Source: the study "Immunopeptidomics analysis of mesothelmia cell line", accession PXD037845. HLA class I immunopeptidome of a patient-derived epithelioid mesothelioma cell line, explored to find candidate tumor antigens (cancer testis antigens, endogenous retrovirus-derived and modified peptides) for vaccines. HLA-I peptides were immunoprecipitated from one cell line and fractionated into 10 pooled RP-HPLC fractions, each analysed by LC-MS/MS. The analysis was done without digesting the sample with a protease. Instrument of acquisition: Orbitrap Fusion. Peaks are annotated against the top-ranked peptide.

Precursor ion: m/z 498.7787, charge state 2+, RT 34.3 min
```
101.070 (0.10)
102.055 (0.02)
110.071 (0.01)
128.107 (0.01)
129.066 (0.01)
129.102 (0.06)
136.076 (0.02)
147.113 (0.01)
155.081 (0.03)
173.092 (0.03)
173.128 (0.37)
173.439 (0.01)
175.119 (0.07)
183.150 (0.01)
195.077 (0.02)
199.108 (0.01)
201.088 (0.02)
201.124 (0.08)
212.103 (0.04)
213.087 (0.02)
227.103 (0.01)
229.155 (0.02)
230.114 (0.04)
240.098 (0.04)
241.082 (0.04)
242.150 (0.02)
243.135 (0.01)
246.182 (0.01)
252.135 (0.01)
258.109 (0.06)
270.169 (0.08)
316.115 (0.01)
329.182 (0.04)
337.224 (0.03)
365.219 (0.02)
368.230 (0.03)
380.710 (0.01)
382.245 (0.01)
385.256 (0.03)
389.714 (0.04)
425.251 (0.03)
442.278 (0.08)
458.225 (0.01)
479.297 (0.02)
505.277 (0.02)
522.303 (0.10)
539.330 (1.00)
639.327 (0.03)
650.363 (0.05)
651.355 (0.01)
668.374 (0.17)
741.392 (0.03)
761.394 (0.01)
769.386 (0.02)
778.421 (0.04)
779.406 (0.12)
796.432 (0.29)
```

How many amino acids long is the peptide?
Its length is 9 residues.

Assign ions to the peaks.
{"101.070": "immonium Q", "102.055": "immonium E", "155.081": "PG internal", "173.128": "a2", "175.119": "y1", "199.108": "EP-CO internal", "201.124": "b2", "227.103": "EP internal", "230.114": "QE-CO internal", "240.098": "QE-H2O internal", "242.150": "LQ internal", "252.135": "PGP internal", "258.109": "QE internal", "270.169": "y5^2+", "329.182": "b3", "365.219": "PGPL internal", "368.230": "y3-NH3", "385.256": "y3", "389.714": "y7-H2O^2+", "425.251": "y4-NH3", "442.278": "y4", "458.225": "b4", "522.303": "y5-NH3", "539.330": "y5", "650.363": "y6-H2O", "668.374": "y6", "778.421": "y7-H2O", "779.406": "y7-NH3", "796.432": "y7"}

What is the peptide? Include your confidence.
SLQEPGPLR (prob. 0.99)

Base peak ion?
At m/z 539.330 the ion is y5, which denotes the last 5 residues (PGPLR), charge 1+.

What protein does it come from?
Protein Shroom3 (SHROOM3, Q8TF72), residues 1105 to 1113.

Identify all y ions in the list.
y1, y3, y4, y5, y6 and y7.

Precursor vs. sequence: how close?
Referenced to the computed m/z of 498.7773, the error is +2.9 ppm.